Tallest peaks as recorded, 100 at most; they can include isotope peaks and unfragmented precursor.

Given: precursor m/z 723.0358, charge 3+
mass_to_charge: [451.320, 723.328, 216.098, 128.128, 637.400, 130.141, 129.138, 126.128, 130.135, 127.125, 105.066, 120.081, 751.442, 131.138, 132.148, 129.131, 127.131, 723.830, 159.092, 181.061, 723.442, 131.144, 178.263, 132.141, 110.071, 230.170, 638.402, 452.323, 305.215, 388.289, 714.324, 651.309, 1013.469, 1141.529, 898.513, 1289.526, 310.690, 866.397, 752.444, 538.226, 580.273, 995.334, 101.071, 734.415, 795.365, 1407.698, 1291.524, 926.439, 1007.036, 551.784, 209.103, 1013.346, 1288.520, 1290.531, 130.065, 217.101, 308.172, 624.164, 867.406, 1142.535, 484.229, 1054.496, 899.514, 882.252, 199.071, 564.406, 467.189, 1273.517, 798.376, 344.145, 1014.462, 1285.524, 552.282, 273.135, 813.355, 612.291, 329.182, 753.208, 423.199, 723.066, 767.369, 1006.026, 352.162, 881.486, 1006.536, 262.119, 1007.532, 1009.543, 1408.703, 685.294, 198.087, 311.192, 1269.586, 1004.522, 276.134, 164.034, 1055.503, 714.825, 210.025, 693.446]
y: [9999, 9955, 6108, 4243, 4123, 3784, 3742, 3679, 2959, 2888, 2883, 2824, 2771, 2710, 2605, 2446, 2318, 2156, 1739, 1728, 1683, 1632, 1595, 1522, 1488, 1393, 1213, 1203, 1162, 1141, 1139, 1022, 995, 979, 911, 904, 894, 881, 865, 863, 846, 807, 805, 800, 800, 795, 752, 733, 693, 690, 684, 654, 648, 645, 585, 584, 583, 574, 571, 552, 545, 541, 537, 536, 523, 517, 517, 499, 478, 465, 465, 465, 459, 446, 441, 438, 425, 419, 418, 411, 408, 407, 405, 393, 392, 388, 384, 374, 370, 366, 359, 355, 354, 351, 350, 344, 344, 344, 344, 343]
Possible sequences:
- SQLDDVHAFQQFNWK[+304.2071] (confidence 99%)
PTMs: a TMTpro tag on K15
Bond coverage: 10 of 14
Protein's organism: Mus musculus
Peak identities:
101.071 Q immonium
110.071 H immonium
120.081 F immonium
126.128 tag reporter
127.125 tag reporter
127.131 tag reporter
128.128 tag reporter
129.131 tag reporter
129.138 tag reporter
130.135 tag reporter
130.141 tag reporter
131.138 tag reporter
131.144 tag reporter
132.141 tag reporter
132.148 tag reporter
159.092 W immonium
198.087 b2-H2O
199.071 b2-NH3
209.103 internal-HA
216.098 b2
217.101 b2 isotope
262.119 internal-FN
276.134 internal-FQ
305.215 whole tag
308.172 internal-VHA
310.690 y2-NH3++
311.192 y2-NH3++ isotope
329.182 b3
344.145 internal-LDD
352.162 internal-DVH
423.199 internal-DVHA
451.320 y1
452.323 y1 isotope
467.189 internal-DDVH
484.229 internal-HAFQ
637.400 y2
638.402 y2 isotope
734.415 y3-NH3
751.442 y3
752.444 y3 isotope
767.369 a7
795.365 b7
866.397 b8
867.406 b8 isotope
881.486 y4-NH3
898.513 y4
899.514 y4 isotope
1009.543 y5-NH3
1013.469 b9
1141.529 b10
1142.535 b10 isotope
1269.586 b11

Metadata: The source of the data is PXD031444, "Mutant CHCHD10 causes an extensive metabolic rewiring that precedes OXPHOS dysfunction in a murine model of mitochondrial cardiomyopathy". The specimen is from Mus musculus. Digestion: trypsin. Spectra were recorded on Orbitrap Fusion Lumos using HCD fragmentation.